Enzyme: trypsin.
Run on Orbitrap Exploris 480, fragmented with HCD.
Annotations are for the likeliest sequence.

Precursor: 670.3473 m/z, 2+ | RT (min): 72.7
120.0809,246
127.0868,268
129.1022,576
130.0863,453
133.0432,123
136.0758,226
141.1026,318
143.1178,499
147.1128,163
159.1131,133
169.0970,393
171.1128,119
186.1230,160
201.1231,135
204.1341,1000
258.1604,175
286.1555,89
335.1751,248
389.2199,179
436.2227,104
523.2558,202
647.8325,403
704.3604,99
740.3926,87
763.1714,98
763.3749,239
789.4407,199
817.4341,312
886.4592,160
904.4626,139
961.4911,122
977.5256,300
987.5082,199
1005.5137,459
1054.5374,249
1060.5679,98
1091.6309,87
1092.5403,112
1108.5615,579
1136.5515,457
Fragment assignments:
147.1128 → y1+ +K
335.1751 → y2+ +M[Carbamidomethyl]
436.2227 → y3+ +T
523.2558 → y4+ +S
1054.5374 → y8+
286.1555 → b2+ +VW
817.4341 → b6+
904.4626 → b7+ +S
1005.5137 → b8+ +T
129.1022 → y1-H2O+
130.0863 → y1-NH3+
886.4592 → b7-H2O+
987.5082 → b8-H2O+
258.1604 → a2+
789.4407 → a6+
977.5256 → a8+
120.0809 → imm. F
Rank 1: VWDRFLSTM[Carbamidomethyl]K
How sure: low
Other candidates: VWDRFLSTMK[Carbamidomethyl] - very low
Observed mass: 1338.680 Da